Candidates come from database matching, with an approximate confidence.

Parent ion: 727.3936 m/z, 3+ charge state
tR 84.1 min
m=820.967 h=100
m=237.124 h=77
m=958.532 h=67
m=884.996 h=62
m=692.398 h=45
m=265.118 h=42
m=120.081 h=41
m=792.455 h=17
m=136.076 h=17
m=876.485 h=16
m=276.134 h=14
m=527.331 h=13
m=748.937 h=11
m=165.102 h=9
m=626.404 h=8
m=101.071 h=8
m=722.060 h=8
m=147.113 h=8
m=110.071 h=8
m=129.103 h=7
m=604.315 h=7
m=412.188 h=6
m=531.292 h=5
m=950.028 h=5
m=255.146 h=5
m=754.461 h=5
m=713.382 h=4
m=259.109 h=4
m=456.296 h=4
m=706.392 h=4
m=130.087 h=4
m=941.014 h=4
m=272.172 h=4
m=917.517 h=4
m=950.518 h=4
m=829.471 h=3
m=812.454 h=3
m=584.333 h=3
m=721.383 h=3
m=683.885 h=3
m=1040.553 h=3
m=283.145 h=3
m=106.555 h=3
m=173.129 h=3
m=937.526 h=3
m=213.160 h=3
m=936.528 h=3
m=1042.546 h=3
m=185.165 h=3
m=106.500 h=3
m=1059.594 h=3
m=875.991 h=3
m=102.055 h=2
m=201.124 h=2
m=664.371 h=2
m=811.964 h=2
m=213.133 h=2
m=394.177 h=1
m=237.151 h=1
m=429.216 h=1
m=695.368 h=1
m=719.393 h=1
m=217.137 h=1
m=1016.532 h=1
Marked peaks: 101.071 -> imm. Q, 120.081 -> imm. F, 136.076 -> imm. Y, 173.129 -> int(SL-CO), 201.124 -> int(SL), 237.124 -> a2, 255.146 -> y2-NH3, 265.118 -> b2, 272.172 -> y2, 276.134 -> int(FQ), 394.177 -> b3-H2O, 412.188 -> b3, 456.296 -> y4, 527.331 -> y5, 626.404 -> y6, 683.885 -> y13-NH3^2, 692.398 -> y13^2, 721.383 -> prec-H2O^3, 748.937 -> y14^2, 754.461 -> y7, 792.455 -> y15^2, 811.964 -> y16-H2O^2, 812.454 -> y16-NH3^2, 820.967 -> y16^2, 875.991 -> y17-H2O^2, 876.485 -> y17-NH3^2, 884.996 -> y17^2, 917.517 -> y8, 950.028 -> y18-NH3^2, 958.532 -> y18^2, 1059.594 -> y10
Assignment: TYFQGSLPARAAYQVAALPR, 99%
Modified residues: none; Chemical formula: C100H154N28O27; Theoretical neutral mass: 2179.1538 Da; Intensity explained: 83%; Bonds covered: 13 of 19; From protein: 2-iminobutanoate/2-iminopropanoate deaminase (Rida, P52760); Location: 98-117; Species: Mus musculus; Measured neutral mass: 2179.159 Da

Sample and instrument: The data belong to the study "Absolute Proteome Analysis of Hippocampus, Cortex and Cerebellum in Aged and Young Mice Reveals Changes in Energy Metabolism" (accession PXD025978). The sample was obtained from Mus musculus. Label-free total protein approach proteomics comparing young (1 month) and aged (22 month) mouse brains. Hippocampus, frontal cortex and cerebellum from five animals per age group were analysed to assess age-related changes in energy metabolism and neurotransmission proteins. Sample conditions: strain: C57BL/10J; extract: SDS lysate, MED FASP LysC and trypsin digest. Peptides were produced with trypsin as the protease. Instrument and fragmentation method: Q Exactive HF, HCD.